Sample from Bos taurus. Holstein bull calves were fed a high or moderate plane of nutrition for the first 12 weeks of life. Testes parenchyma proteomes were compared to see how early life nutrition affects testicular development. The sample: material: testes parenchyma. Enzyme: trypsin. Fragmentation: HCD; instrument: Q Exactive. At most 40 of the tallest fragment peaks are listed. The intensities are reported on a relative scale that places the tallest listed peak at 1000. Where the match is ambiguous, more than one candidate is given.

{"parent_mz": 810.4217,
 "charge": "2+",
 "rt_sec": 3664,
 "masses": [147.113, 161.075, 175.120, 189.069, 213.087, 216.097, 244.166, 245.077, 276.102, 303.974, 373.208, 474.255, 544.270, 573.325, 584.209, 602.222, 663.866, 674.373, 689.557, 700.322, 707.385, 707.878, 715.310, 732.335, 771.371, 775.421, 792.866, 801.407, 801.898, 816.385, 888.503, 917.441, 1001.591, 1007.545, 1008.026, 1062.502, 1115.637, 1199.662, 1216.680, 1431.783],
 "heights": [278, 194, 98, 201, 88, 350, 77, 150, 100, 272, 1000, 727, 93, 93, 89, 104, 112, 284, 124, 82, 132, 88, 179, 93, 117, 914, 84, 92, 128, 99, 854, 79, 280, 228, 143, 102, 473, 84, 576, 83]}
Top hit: GMSQTNLITTVTPEK
Assignment confidence: high, 99%
Modifications: none
Chemical formula: C68H118N18O25S
Calculated mass: 1618.8236 Da
Precursor mass error: +3.2 ppm
Intensity explained: 77%
Precursor neutral mass: 1618.829 Da
Order not shown by the fragments: G1-M2, P13-E14
Peak labels: y3 at 373.208 | y7 at 775.421 | y8 at 888.503 | y4 at 474.255 | y11 at 1216.680 | y10 at 1115.637 | int SQ at 216.097 | y6 at 674.373 | y9 at 1001.591 | y1 at 147.113 | b2 at 189.069 | a2 at 161.075 | b7-NH3 at 715.310 | y13-H2O 2+ at 707.385 | y12-H2O 2+ at 663.866 | b6-NH3 at 602.222 | b3 at 276.102 | y5 at 573.325 | b7 at 732.335 | y13-NH3 2+ at 707.878 | y11-NH3 at 1199.662 | y13 at 1431.783